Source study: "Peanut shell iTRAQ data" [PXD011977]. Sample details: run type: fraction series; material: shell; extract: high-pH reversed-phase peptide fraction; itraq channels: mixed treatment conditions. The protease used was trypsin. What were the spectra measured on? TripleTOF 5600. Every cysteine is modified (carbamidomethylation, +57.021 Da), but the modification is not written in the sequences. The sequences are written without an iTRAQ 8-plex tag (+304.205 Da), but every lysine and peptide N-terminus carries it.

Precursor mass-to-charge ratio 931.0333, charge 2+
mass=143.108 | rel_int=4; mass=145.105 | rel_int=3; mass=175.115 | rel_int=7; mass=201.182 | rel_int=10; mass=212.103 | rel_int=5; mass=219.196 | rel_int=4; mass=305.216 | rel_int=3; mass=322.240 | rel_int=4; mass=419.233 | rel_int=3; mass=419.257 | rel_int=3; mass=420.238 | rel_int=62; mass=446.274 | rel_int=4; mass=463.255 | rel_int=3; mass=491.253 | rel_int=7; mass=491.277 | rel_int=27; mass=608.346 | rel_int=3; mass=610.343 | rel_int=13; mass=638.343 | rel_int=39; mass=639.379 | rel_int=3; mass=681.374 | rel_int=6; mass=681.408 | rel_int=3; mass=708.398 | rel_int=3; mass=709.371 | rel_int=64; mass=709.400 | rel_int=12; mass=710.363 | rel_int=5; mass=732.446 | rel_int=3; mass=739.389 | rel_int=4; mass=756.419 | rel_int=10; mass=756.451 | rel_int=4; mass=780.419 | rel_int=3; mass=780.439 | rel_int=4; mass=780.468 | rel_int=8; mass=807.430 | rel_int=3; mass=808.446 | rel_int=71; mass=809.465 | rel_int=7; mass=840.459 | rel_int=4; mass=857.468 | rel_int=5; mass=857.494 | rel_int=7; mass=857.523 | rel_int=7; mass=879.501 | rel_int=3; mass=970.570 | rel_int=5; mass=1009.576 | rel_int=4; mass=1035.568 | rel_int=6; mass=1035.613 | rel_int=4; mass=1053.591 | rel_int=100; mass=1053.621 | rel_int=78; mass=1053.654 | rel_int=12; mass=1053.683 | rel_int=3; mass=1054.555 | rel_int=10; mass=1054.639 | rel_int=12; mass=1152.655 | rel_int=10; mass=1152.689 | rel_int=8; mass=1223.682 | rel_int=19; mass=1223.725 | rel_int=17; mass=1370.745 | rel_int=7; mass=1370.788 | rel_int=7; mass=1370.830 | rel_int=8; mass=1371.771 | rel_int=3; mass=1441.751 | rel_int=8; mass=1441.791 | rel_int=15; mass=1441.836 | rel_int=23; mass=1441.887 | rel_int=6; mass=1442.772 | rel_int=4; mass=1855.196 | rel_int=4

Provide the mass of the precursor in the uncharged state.
With 1.00728 as the proton mass, (m/z − 1.00728) × 2 = 1860.052 Da.

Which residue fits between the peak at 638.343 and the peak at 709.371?
It works out to 71.028, which fits alanine (A) (residue mass 71.037).

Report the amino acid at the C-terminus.
Arginine, written R.

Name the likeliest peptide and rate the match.
DAFAVPVTPNVSLAR, near certain, 99%

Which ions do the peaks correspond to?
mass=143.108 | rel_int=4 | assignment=?; mass=145.105 | rel_int=3 | assignment=?; mass=175.115 | rel_int=7 | assignment=?; mass=201.182 | rel_int=10 | assignment=?; mass=212.103 | rel_int=5 | assignment=internal PN; mass=219.196 | rel_int=4 | assignment=?; mass=305.216 | rel_int=3 | assignment=whole tag; mass=322.240 | rel_int=4 | assignment=?; mass=419.233 | rel_int=3 | assignment=?; mass=419.257 | rel_int=3 | assignment=?; mass=420.238 | rel_int=62 | assignment=b1; mass=446.274 | rel_int=4 | assignment=y4; mass=463.255 | rel_int=3 | assignment=?; mass=491.253 | rel_int=7 | assignment=?; mass=491.277 | rel_int=27 | assignment=b2; mass=608.346 | rel_int=3 | assignment=internal PVTPNV; mass=610.343 | rel_int=13 | assignment=a3; mass=638.343 | rel_int=39 | assignment=b3; mass=639.379 | rel_int=3 | assignment=?; mass=681.374 | rel_int=6 | assignment=?; mass=681.408 | rel_int=3 | assignment=?; mass=708.398 | rel_int=3 | assignment=?; mass=709.371 | rel_int=64 | assignment=b4; mass=709.400 | rel_int=12 | assignment=?; mass=710.363 | rel_int=5 | assignment=?; mass=732.446 | rel_int=3 | assignment=?; mass=739.389 | rel_int=4 | assignment=?; mass=756.419 | rel_int=10 | assignment=?; mass=756.451 | rel_int=4 | assignment=y7; mass=780.419 | rel_int=3 | assignment=?; mass=780.439 | rel_int=4 | assignment=?; mass=780.468 | rel_int=8 | assignment=?; mass=807.430 | rel_int=3 | assignment=?; mass=808.446 | rel_int=71 | assignment=b5; mass=809.465 | rel_int=7 | assignment=?; mass=840.459 | rel_int=4 | assignment=y8-17; mass=857.468 | rel_int=5 | assignment=?; mass=857.494 | rel_int=7 | assignment=y8; mass=857.523 | rel_int=7 | assignment=?; mass=879.501 | rel_int=3 | assignment=?; mass=970.570 | rel_int=5 | assignment=?; mass=1009.576 | rel_int=4 | assignment=?; mass=1035.568 | rel_int=6 | assignment=?; mass=1035.613 | rel_int=4 | assignment=y10-18; mass=1053.591 | rel_int=100 | assignment=y10; mass=1053.621 | rel_int=78 | assignment=?; mass=1053.654 | rel_int=12 | assignment=?; mass=1053.683 | rel_int=3 | assignment=?; mass=1054.555 | rel_int=10 | assignment=?; mass=1054.639 | rel_int=12 | assignment=?; mass=1152.655 | rel_int=10 | assignment=?; mass=1152.689 | rel_int=8 | assignment=y11; mass=1223.682 | rel_int=19 | assignment=?; mass=1223.725 | rel_int=17 | assignment=y12; mass=1370.745 | rel_int=7 | assignment=?; mass=1370.788 | rel_int=7 | assignment=y13; mass=1370.830 | rel_int=8 | assignment=?; mass=1371.771 | rel_int=3 | assignment=?; mass=1441.751 | rel_int=8 | assignment=?; mass=1441.791 | rel_int=15 | assignment=?; mass=1441.836 | rel_int=23 | assignment=y14; mass=1441.887 | rel_int=6 | assignment=?; mass=1442.772 | rel_int=4 | assignment=?; mass=1855.196 | rel_int=4 | assignment=?